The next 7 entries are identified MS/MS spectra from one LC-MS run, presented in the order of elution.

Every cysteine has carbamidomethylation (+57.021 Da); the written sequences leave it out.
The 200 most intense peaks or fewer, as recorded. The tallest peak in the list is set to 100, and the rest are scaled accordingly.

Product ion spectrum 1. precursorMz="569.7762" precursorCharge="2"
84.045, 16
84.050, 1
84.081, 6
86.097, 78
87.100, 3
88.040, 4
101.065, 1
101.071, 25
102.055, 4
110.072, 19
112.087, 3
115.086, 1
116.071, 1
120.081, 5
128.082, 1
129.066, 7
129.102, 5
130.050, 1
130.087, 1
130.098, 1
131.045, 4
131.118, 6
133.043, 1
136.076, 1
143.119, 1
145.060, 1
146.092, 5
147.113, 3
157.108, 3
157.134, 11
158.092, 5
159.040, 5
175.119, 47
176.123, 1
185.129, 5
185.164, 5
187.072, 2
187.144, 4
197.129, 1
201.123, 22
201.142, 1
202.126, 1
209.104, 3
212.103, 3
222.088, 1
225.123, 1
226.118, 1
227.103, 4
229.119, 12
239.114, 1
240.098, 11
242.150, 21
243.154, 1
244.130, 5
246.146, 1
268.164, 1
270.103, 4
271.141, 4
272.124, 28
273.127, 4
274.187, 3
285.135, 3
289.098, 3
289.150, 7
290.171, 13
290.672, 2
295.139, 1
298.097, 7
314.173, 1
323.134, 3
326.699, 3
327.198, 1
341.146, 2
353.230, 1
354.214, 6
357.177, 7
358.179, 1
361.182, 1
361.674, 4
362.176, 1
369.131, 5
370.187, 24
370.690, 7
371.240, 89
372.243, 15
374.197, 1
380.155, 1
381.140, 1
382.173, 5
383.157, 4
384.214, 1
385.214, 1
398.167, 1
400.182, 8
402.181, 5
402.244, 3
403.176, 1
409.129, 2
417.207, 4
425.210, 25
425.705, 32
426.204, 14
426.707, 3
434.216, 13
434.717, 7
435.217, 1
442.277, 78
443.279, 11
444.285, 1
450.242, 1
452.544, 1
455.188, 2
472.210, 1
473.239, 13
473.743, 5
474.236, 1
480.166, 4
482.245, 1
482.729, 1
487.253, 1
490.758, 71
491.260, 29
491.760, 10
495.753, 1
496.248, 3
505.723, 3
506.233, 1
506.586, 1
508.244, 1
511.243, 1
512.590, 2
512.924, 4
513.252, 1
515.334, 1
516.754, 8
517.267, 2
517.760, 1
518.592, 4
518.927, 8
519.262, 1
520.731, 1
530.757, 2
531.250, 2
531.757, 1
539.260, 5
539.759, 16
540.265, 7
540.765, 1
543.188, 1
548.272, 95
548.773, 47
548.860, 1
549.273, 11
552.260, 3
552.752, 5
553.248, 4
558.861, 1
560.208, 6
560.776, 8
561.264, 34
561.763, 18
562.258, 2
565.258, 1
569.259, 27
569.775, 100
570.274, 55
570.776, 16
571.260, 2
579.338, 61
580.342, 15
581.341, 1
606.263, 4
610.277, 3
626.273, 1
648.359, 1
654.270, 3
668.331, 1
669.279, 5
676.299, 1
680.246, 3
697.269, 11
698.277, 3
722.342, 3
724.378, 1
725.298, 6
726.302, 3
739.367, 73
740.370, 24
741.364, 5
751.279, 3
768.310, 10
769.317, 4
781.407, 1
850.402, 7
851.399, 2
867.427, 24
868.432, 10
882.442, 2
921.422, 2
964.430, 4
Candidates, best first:
1) [Carbamyl]-DLQCHAPVR	high, 99%
What each peak is: precursor 2+ (569.775); y3 (371.240); Imm-L/I (86.097); y4 (442.277); y6 (739.367); y8 2+ (490.758); y5 (579.338); precursor 2+ M+1 (570.274); y1 (175.119); precursor-NH3 2+ (561.264); y7-NH3 2+ (425.705); y8 2+ M+1 (491.260); b2 (272.124); Imm-Q (101.071); y6 2+ (370.187); y6 M+1 (740.370); y7 (867.427); int LQ (242.150); Imm-H (110.072); precursor-NH3 2+ M+1 (561.763); precursor 2+ M+2 (570.776); Imm-Q-NH3 (84.045); y3 M+1 (372.243); y5 M+1 (580.342); y7-NH3 2+ M+1 (426.204); y5 2+ (290.171); y7 2+ (434.216); y4 M+1 (443.279); b5 (697.269); b6 (768.310); y7 M+1 (868.432); y8 2+ M+2 (491.760); b3 (400.182); int CH (298.097); y7 2+ M+1 (434.717); y7-NH3 (850.402); y6 2+ M+1 (370.690); b4 (560.208); y3-NH3 (354.214); int CHA (369.131); a2 (244.130); y1-NH3 (158.092); b1 (159.040); b3-H2O (382.173); a5 (669.279); int LQC (402.181); Imm-D (88.040); b6 M+1 (769.317); b8 (964.430); a1 (131.045); b3-NH3 (383.157); y6-NH3 2+ (361.674); b2 M+1 (273.127); int CH-CO (270.103); b5-NH3 (680.246); b6-NH3 (751.279); y2 (274.187); y7-NH3 2+ M+2 (426.707); b5 M+1 (698.277); y6-NH3 (722.342); int HA (209.104); Imm-L/I M+1 (87.100); Imm-R-NH3 (112.087); int QC (289.098); y1-H2O (157.108); y5 2+ M+1 (290.672); y7-NH3 M+1 (851.399); y8-NH3 2+ (482.245); int PV (197.129); y3-H2O (353.230); y1 M+1 (176.123); y6-NH3 2+ M+1 (362.176); Imm-C(cam) (133.043); int LQ M+1 (243.154); y4 M+2 (444.285); y5 M+2 (581.341); b4-NH3 (543.188); y7 2+ M+2 (435.217); int APV (268.164)

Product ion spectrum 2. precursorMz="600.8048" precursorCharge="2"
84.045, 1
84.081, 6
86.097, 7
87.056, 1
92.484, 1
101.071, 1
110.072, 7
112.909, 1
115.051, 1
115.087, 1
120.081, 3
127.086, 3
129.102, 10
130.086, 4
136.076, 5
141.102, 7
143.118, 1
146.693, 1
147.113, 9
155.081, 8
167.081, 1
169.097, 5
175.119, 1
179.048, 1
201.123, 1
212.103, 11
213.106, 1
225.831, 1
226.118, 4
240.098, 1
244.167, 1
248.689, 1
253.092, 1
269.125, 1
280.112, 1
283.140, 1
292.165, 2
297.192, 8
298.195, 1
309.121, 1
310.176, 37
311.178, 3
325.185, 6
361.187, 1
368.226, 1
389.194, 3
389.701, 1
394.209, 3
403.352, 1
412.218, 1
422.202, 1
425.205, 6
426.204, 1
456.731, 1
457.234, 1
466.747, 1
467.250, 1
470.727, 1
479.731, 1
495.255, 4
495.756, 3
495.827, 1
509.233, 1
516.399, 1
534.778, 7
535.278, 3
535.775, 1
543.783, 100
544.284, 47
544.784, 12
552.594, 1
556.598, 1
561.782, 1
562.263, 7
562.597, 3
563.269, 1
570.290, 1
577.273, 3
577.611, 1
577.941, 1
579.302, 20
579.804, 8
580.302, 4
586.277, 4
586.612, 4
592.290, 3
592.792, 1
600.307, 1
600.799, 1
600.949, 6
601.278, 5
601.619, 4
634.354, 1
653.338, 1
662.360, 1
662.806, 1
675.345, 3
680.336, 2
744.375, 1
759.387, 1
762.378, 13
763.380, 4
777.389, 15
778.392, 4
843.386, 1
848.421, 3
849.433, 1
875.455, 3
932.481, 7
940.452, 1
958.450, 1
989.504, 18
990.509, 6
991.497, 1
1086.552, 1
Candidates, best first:
1) [Carbamyl]-APGGLSLHDYK	high, 99%
What each peak is: y10 2+ (543.783); y10 2+ M+1 (544.284); y2 (310.176); y9 (989.504); y6 (762.378); y10 2+ M+2 (544.784); b2 (212.103); y1-H2O (129.102); y1 (147.113); int PG (155.081); Imm-L/I (86.097); y4 (562.263); y10-H2O 2+ (534.778); y8 (932.481); Imm-H (110.072); Imm-K-NH3 (84.081); int PGGL (325.185); y9 M+1 (990.509); y3 (425.205); Imm-Y (136.076); y9 2+ (495.255); y1-NH3 (130.086); y6 M+1 (763.380); precursor-NH3 2+ (592.290); y2 M+1 (311.178); y10-H2O 2+ M+1 (535.278); y9 2+ M+1 (495.756); int PG-CO (127.086); y5 (675.345); y7 (875.455); y2-H2O (292.165); int HD (253.092); y4 M+1 (563.269); a1 (87.056); b1 (115.051); y8 2+ (466.747); int PGGLS (412.218); precursor-NH3 2+ M+1 (592.792); y10 (1086.552); y10-H2O 2+ M+2 (535.775); b2 M+1 (213.106); y3 M+1 (426.204); int LS (201.123); y8 2+ M+1 (467.250); b3 (269.125)

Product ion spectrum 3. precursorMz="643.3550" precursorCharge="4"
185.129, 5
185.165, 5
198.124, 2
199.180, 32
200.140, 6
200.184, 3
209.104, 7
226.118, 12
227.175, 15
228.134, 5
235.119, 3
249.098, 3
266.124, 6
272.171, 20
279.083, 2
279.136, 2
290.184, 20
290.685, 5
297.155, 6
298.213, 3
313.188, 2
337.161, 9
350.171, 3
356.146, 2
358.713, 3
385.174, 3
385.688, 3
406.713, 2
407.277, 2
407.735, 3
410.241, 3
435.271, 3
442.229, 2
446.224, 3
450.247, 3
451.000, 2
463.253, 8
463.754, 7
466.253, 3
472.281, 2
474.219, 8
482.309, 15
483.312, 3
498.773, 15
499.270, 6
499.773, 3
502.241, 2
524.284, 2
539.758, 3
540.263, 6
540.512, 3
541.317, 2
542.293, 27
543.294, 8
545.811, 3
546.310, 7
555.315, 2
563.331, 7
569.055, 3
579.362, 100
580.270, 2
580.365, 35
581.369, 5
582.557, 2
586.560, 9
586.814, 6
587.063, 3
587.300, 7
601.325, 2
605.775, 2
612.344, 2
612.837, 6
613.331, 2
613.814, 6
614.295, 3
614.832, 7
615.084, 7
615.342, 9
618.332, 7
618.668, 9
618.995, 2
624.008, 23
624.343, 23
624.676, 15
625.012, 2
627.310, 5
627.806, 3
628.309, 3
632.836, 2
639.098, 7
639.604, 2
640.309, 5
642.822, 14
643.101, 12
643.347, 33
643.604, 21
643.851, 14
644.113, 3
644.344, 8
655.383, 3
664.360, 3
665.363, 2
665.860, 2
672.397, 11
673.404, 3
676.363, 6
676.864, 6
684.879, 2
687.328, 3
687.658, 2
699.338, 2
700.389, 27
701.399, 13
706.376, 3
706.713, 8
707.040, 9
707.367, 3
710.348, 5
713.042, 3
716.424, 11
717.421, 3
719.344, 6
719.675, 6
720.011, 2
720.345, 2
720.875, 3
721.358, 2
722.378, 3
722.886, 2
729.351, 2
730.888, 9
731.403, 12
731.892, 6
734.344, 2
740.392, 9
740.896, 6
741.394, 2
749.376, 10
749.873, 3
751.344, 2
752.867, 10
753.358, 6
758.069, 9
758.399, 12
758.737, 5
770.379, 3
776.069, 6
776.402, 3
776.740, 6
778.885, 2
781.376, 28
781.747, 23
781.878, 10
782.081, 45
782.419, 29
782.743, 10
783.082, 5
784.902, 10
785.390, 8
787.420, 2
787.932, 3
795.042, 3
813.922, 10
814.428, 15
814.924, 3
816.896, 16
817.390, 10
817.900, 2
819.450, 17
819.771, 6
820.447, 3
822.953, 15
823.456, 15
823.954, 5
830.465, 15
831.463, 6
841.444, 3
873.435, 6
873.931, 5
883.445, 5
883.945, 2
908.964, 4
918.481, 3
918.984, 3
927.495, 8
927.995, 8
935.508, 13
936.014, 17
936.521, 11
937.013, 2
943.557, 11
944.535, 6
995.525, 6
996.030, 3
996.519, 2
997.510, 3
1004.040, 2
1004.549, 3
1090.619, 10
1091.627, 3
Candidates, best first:
1) LLAHQHPQAINQQFLNHPPIPR with an M+1 precursor	fairly high, 90%
What each peak is: y5 (579.362); y20 3+ M+1 (782.081); y5 M+1 (580.365); precursor 4+ M+1 (643.347); a2 (199.180); y20 3+ M+2 (782.419); b6 (700.389); y16 3+ M+1 (624.343); y20 3+ (781.747); y16 3+ (624.008); precursor 4+ M+2 (643.604); y2 (272.171); y5 2+ (290.184); y16 2+ M+1 (936.014); y21 3+ (819.450); y14 2+ M+1 (823.456); y7 (830.465); y14-NH3 2+ (814.428); y4 (482.309); b9 2+ (498.773); b2 (227.175); y16 3+ M+2 (624.676); y14 2+ (822.953); precursor 4+ M+3 (643.851); b6 M+1 (701.399); y16 2+ (935.508); y19 3+ M+1 (758.399); int PQ (226.118); precursor 4+ (643.101); y6 (716.424); y16 2+ M+2 (936.521); a6 (672.397); y8 (943.557); b14 2+ (813.922); y9 (1090.619); y12 2+ (730.888); b16 3+ (618.668); b13 2+ (740.392); y20 4+ (586.560); int AHQ (337.161); y19 3+ (758.069); b8 2+ (463.253); int AHQH (474.219); b16 2+ (927.495); b16 2+ M+1 (927.995); y21 4+ (614.832); int AH (209.104); b8 2+ M+1 (463.754); y21 4+ M+1 (615.084); b5-NH3 (546.310); b5 (563.331); y7 M+1 (831.463); int HQ (266.124); y20 4+ M+1 (586.814); int IN-CO (200.140); b12 2+ M+1 (676.864); int PQA (297.155); b13 2+ M+1 (740.896); y17-NH3 2+ (995.525); b12 2+ (676.363); y5 M+2 (581.369); int LA (185.129); y14 2+ M+2 (823.954); int IN (228.134); y19 3+ M+2 (758.737); y5 2+ M+1 (290.685); a2 M+1 (200.184); y17-NH3 2+ M+1 (996.030); b3 (298.213); y6 2+ (358.713); y9 M+1 (1091.627); int HP (235.119); y9 2+ (545.811); int LAHQ (450.247); b16-H2O 2+ M+1 (918.984); b16-H2O 2+ (918.481); y4 M+1 (483.312); b4 (435.271); y20 4+ M+2 (587.063); b17 3+ (664.360); y14-NH3 2+ M+1 (814.924); y17 2+ M+1 (1004.549); y12-NH3 2+ (722.378); int PQAI (410.241); a6 M+1 (673.404); b11 2+ (612.344); b13 2+ M+2 (741.394); y17 2+ (1004.040); a4 (407.277); y12-NH3 2+ M+1 (722.886); int QAI (313.188); int PQ-CO (198.124); y8 2+ (472.281); y10-NH3 2+ (601.325); b10 2+ (555.315); int PQAIN (524.284); y16 3+ M+3 (625.012)

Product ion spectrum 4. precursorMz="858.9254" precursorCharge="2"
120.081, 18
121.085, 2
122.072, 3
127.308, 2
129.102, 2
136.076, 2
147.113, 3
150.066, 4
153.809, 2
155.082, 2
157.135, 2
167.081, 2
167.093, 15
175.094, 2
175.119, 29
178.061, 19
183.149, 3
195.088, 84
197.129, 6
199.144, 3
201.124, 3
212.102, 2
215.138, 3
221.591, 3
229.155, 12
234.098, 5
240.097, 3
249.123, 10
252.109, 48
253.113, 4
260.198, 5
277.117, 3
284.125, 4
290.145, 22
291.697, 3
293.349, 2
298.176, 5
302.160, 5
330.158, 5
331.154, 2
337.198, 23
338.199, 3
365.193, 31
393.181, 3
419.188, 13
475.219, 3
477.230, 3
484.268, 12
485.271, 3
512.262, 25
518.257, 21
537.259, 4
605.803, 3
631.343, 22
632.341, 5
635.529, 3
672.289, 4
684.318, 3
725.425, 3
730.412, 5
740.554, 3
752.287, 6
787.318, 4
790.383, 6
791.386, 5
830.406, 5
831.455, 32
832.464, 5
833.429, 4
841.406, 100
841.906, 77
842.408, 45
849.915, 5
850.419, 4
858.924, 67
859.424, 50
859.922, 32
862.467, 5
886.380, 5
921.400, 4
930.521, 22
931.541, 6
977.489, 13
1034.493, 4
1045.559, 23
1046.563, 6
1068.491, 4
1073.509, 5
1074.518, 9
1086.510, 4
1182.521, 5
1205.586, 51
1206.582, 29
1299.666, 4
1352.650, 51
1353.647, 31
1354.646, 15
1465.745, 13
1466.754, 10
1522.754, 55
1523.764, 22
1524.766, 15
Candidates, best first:
1) GHGLFCDVTVIVEDR	high, 99%
What each peak is: b2 (195.088); precursor 2+ (858.924); y13 (1522.754); y11 (1352.650); y10 (1205.586); precursor 2+ M+1 (859.424); b3 (252.109); precursor 2+ M+2 (859.922); y7 (831.455); y11 M+1 (1353.647); b4 (365.193); y10 M+1 (1206.582); y1 (175.119); b5 (512.262); y9 (1045.559); a4 (337.198); y8 (930.521); y5 (631.343); y13 M+1 (1523.764); y2 (290.145); y4 (518.257); Imm-F (120.081); a2 (167.093); y13 M+2 (1524.766); y11 M+2 (1354.646); y12 (1465.745); y3 (419.188); a5 (484.268); y12 M+1 (1466.754); y9 M+1 (1046.563); y14 2+ (830.406); b3-H2O (234.098); y7 M+1 (832.464); b8 (886.380); y5 M+1 (632.341); y6 (730.412); precursor-H2O 2+ (849.915); precursor-H2O 2+ M+1 (850.419); b6 (672.289); b3 M+1 (253.113); b7 (787.318); b10-H2O (1068.491); b10 (1086.510); int VT (201.124); a5 M+1 (485.271); a4 M+1 (338.199); Imm-F M+1 (121.085)

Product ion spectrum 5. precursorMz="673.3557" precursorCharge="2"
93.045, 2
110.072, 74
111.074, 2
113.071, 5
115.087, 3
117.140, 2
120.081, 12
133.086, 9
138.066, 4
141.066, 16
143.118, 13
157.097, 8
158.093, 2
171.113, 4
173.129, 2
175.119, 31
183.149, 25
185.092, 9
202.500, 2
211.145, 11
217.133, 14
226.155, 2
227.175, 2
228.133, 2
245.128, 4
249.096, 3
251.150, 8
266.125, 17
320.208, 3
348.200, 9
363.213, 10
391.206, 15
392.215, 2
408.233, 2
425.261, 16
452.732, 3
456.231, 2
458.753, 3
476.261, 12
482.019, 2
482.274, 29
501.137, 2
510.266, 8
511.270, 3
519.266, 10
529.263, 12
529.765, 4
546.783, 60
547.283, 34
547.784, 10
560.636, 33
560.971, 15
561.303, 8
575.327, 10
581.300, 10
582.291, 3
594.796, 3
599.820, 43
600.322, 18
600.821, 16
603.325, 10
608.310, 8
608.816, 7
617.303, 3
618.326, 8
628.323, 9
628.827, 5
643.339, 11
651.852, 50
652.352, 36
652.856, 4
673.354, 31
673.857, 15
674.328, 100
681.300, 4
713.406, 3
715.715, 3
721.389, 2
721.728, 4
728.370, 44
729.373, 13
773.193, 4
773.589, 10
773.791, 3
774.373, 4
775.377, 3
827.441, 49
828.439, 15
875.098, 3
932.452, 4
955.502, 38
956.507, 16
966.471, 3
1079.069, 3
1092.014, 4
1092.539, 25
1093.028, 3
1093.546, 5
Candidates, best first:
1) [Carbamyl]-PLHQVFASFTR	high, 99%
What each peak is: Imm-H (110.072); y9 2+ (546.783); y7 (827.441); y6 (728.370); y8 (955.502); y9 2+ M+1 (547.283); precursor 2+ (673.354); y1 (175.119); int HQ (266.125); b1 (141.066); y8 M+1 (956.507); precursor 2+ M+1 (673.857); b3 (391.206); y7 M+1 (828.439); y6 M+1 (729.373); Imm-F (120.081); y10 2+ (603.325); y9 2+ M+2 (547.784); y5 (581.300); a3 (363.213); b4 (519.266); y4 (510.266); int LH (251.150); a1 (113.071); y4 M+1 (511.270); Imm-H M+1 (111.074); y1-NH3 (158.093); a2 (226.155); int QV (228.133)

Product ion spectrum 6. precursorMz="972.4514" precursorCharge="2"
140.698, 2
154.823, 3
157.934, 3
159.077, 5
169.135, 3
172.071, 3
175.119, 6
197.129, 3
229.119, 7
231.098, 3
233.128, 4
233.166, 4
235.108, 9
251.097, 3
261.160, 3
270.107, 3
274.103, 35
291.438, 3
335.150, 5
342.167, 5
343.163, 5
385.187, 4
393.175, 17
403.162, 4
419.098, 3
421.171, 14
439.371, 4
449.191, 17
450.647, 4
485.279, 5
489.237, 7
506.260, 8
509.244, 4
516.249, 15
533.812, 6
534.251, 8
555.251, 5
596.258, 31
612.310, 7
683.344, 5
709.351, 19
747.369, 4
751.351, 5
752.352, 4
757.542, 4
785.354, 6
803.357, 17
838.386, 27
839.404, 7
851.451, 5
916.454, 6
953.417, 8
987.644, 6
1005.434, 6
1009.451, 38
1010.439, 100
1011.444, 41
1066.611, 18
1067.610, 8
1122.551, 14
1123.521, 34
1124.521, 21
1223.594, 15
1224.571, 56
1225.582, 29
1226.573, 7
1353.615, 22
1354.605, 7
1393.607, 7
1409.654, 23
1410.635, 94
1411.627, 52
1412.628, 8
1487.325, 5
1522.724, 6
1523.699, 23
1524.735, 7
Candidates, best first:
1) TGDFLGETIGN[Deamidated]ELFNCR	fairly high, 90%
What each peak is: y8 (1010.439); y12 (1410.635); y10 (1224.571); y12 M+1 (1411.627); y8 M+1 (1011.444); b3 (274.103); y9 (1123.521); y4 (596.258); y10 M+1 (1225.582); y6 (838.386); y13 (1523.699); y11 (1353.615); y9 M+1 (1124.521); y5 (709.351); y3 (449.191); a4 (393.175); b8-H2O (803.357); b5-H2O (516.249); b4 (421.171); y7 (953.417); b5 (534.251); y12 M+2 (1412.628); a5 (506.260); y12-NH3 (1393.607); y1 (175.119); b9-H2O (916.454); b2 (159.077); y2 (335.150); int FL-CO (233.166); b4-H2O (403.162); int FL (261.160); int ET (231.098)

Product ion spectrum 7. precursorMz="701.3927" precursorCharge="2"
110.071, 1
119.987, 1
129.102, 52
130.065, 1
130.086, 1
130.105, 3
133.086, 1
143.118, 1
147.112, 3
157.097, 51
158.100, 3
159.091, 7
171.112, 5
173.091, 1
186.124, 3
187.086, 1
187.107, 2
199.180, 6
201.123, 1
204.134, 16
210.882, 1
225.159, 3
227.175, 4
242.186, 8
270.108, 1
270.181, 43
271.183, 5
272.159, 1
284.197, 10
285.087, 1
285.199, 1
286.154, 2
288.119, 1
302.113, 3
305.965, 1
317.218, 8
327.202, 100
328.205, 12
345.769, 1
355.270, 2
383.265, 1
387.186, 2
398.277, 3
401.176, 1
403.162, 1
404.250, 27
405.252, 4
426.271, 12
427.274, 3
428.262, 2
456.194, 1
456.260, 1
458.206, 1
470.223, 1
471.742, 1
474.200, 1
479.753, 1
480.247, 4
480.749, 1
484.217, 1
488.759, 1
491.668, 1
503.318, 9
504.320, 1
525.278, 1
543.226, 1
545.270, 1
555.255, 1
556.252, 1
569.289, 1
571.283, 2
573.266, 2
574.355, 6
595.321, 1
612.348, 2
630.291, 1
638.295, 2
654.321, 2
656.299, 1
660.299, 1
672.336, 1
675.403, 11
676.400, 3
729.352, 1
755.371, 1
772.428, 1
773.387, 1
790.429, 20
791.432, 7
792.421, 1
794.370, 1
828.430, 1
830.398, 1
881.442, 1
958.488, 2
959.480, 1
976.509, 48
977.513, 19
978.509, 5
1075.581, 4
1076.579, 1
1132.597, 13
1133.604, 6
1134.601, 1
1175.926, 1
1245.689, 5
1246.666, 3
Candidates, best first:
1) [Carbamyl]-ILGVWDTAVSLGK	high, 99%
What each peak is: b3 (327.202); a1 (129.102); b1 (157.097); y9 (976.509); b2 (270.181); y4 (404.250); y8 (790.429); y9 M+1 (977.513); y2 (204.134); y11 (1132.597); b3 M+1 (328.205); b4 (426.271); y7 (675.403); y5 (503.318); y3 (317.218); a2 (242.186); y8 M+1 (791.432); Imm-W (159.091); y11 M+1 (1133.604); y6 (574.355); y12 (1245.689); b2 M+1 (271.183); y9 M+2 (978.509); int LG (171.112); y10 (1075.581); y4 M+1 (405.252); y9-NH3 2+ (480.247); a4 (398.277); a1 M+1 (130.105); int WD (302.113); y7 M+1 (676.400); y1 (147.112); b1 M+1 (158.100); b4 M+1 (427.274); y2-H2O (186.124); int VW (286.154); b5 (612.348); int DTAV (387.186); y2-NH3 (187.107); y9 2+ (488.759); y1-NH3 (130.086); y9-NH3 2+ M+1 (480.749); int WDT (403.162); int DTA (288.119); b8-H2O (881.442); y11 M+2 (1134.601); y5 M+1 (504.320); int LGVW (456.260); y10 M+1 (1076.579); int DTA-H2O (270.108); int LG-CO (143.118); int GVWD (458.206); y9-H2O 2+ (479.753); y9-NH3 (959.480); b7 (828.430); int TAV (272.159); int WDTA (474.200); int SL (201.123); int TA (173.091)

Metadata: Sample organism: Homo sapiens. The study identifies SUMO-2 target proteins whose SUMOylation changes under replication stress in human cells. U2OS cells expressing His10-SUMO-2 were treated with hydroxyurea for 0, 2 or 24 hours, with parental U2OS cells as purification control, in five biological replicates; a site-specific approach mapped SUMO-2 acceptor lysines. Protein digestion was performed with trypsin. Fragmentation was done with HCD.